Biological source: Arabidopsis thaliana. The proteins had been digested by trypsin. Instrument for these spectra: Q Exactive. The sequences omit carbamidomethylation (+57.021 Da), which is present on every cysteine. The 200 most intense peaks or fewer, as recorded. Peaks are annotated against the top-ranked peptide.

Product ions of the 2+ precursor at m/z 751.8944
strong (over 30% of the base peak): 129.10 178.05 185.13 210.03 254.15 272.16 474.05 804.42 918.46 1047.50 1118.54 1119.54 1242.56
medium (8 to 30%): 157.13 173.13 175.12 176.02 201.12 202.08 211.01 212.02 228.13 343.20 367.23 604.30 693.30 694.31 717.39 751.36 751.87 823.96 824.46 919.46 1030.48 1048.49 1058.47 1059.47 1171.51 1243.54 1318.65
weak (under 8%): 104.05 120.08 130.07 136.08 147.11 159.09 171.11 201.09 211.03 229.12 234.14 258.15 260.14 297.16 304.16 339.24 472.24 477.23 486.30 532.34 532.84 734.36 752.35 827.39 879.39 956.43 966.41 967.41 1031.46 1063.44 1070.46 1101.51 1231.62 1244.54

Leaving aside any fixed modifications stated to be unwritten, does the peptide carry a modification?
No reportable modification.

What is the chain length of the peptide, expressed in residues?
14 residues.

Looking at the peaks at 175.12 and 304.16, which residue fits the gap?
Observed 129.04, residue mass 129.04, matched to glutamate (E).

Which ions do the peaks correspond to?
175.12 [y1+], 304.16 [y2+], 604.30 [y5+], 717.39 [y6+], 804.42 [y7+], 918.46 [y8+], 1047.50 [y9+], 1118.54 [y10+], 1231.62 [y11+], 1318.65 [y12+], 185.13 [b2+], 272.16 [b3+], 1030.48 [y9-NH3+], 1101.51 [y10-NH3+], 254.15 [b3-H2O+], 367.23 [b4-H2O+], 157.13 [a2+], 173.13 [internal SL-CO], 201.09 [internal AE], 201.12 [internal SL], 202.08 [internal NS], 228.13 [internal LN], 229.12 [internal VE], 343.20 [internal ASLA], 1119.54 [y10+ M+1]

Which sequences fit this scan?
LASLAENSLNSVER
Posterior probability: 0.99
Next best: nothing close

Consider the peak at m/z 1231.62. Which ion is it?
m/z 1231.62 represents y11+, namely the last 11 residues (LAENSLNSVER), charge 1+.

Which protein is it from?
ABC transporter C family member 1 (ABCC1, Q9C8G9), residues 1194 to 1207 (not unique: other genes encoding it, 1).

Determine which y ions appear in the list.
y1, y2, y5, y6, y7, y8, y9, y10, y11 and y12.

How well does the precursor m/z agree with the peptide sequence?
Calculated m/z 751.8941 implies an error of +0.4 ppm.